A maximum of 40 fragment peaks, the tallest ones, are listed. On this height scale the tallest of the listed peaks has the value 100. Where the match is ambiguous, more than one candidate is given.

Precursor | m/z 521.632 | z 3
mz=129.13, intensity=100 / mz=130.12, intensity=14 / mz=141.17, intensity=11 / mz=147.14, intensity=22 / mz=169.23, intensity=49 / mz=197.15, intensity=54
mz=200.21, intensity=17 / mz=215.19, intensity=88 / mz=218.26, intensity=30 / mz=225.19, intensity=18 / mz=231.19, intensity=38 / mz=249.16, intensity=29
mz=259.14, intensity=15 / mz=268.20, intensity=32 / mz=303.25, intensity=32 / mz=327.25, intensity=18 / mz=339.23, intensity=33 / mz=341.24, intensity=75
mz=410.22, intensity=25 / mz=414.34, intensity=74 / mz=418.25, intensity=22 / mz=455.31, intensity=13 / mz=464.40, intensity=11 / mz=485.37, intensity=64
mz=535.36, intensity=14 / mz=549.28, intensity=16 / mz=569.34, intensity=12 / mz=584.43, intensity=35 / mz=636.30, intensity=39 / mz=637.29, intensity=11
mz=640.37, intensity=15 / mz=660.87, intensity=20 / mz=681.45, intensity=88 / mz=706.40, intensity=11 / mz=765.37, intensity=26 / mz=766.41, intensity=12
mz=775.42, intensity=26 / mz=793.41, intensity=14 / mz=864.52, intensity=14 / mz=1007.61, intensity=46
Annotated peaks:
- 129.13: y1-H2O
- 147.14: y1
- 200.21: y2-H2O
- 215.19: a2
- 218.26: y2
- 225.19: b2-H2O
- 327.25: b7++
- 339.23: b4-H2O
- 341.24: y7++
- 410.22: b5-H2O
- 414.34: y4
- 485.37: y5
- 584.43: y6
- 660.87: y15++
- 681.45: y7
- 706.40: b8-H2O
- 864.52: b10-H2O
- 1007.61: y11
Assignment: ELGGAKPASAPVAPVAK
Match probability: 99%
Modifications: none; Bond coverage: 9 of 16; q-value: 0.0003; From protein: Uncharacterized protein (AB1Y20_006965, A0AB34J1V7); Taxon: Prymnesium parvum; Observed mass: 1561.874 Da; Residues whose order the peaks leave open: E1-L2, G3-K6, A8-A10, P14-V15

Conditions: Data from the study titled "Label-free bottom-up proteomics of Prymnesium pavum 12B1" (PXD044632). The specimen is from Prymnesium parvum. Conditions of this sample: strain: 12B1; material: lyophilized cell pellet; extract: tryptic peptides (urea/SDS lysate). The peptides come from proteins digested with trypsin. Spectra were acquired by HCD fragmentation; the instrument was Orbitrap Fusion. The fragment scans are low resolution (about ±0.5 m/z).